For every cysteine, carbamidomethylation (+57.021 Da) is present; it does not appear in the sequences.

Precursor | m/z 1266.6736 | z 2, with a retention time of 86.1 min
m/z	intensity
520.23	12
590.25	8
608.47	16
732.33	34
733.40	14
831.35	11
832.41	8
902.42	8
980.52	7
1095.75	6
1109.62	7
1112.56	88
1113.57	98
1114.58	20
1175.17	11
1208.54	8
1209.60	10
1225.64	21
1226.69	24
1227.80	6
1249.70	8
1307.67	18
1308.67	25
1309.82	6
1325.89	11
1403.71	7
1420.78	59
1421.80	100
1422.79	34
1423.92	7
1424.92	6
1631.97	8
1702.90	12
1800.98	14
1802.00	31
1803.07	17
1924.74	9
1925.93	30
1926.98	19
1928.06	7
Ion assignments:
- 520.23: y4
- 590.25: b6-H2O
- 608.47: b6
- 732.33: y6
- 733.40: y6 M+1
- 831.35: y7
- 902.42: y8
- 980.52: b9
- 1109.62: b10
- 1112.56: y10
- 1225.64: y11
- 1307.67: b12
- 1403.71: b13-NH3
- 1420.78: b13
- 1800.98: b17
ID: LAHTGQPFQEVVIPLAVPDTEDR
Estimated probability: 90%
Molecular formula: C113H178N30O36 | Theoretical neutral mass: 2531.3020 Da | Intensity explained: 38% | Cleavages seen: 9 of 22 | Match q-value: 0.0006 | Protein: Glutathione S-transferase domain protein (MXAN_0874, Q1DDY8) | Protein positions: 24-46 | Taxon: Myxococcus xanthus | Precursor neutral mass: 2531.333 Da

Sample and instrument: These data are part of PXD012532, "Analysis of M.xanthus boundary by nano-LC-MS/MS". Species sampled: Myxococcus xanthus DK 1622. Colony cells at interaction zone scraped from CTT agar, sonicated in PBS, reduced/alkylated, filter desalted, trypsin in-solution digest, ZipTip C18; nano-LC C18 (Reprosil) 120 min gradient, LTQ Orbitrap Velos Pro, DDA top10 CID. Sample conditions: strain: DK1622; material: colony cells from interaction zone; medium: CTT agar (1.5%); pairing: wild type with wild type (non-boundary); genotype: wild type. Digestion protease: trypsin. Fragment spectra were generated by CID and measured on LTQ Orbitrap Velos. The fragment scans are low resolution (about ±0.5 m/z).